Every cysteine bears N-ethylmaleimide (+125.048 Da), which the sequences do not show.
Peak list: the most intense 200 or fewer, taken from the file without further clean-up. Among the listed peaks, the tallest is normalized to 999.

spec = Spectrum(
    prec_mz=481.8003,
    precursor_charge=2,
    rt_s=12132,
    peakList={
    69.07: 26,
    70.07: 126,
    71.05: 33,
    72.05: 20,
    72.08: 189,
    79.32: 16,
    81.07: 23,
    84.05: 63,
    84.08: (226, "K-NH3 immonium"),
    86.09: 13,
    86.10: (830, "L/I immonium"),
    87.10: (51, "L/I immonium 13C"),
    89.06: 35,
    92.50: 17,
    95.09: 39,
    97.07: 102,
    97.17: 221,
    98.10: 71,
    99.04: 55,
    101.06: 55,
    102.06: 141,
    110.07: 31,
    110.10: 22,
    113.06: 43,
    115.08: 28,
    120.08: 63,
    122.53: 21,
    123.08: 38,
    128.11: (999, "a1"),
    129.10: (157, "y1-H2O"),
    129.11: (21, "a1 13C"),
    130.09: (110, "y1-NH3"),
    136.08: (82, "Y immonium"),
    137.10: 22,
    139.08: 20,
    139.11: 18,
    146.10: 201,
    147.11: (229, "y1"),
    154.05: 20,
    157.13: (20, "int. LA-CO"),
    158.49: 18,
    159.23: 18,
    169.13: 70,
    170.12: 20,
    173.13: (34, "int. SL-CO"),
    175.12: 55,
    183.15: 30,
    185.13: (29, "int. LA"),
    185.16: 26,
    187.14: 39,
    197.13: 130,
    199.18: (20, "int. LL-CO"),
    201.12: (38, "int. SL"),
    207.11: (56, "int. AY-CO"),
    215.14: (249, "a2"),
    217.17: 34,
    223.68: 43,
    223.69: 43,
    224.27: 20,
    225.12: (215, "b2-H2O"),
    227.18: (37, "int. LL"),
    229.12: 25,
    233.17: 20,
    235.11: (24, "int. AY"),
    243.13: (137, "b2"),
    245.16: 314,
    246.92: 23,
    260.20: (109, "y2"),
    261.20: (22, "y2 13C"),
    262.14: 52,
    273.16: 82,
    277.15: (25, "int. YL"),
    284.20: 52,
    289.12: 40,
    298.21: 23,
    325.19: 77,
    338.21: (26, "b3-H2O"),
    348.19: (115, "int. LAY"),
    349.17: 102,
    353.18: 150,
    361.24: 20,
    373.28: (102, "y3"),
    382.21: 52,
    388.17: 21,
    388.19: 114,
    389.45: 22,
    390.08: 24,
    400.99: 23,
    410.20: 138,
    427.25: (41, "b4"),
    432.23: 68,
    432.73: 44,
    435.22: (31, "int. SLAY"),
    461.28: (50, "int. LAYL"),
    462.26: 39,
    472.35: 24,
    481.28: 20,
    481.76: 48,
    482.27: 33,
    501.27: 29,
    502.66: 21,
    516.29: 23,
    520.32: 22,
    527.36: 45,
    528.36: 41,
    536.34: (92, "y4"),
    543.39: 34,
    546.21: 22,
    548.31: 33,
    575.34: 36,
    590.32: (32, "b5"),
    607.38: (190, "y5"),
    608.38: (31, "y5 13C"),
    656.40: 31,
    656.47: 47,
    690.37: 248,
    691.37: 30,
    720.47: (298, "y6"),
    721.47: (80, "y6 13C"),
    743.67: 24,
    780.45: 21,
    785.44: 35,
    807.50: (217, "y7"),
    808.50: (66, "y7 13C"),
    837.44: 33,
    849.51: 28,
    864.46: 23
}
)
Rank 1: [+42.0106]-LSLAYLLK
Assignment confidence: probable
Modified residues: acetylation on the N-terminus
Theoretical neutral mass: 961.5848 Da
Mass error: +1.3 ppm
Share of listed intensity explained: 51%
Backbone bonds with an ion: 7 of 7
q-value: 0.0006
Order taken from the database: none

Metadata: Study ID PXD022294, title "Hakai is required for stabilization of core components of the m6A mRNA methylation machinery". Sampled organism(s): Drosophila melanogaster. Proteins were cut into peptides with trypsin. Fragment spectra were generated by HCD and measured on Q Exactive Plus.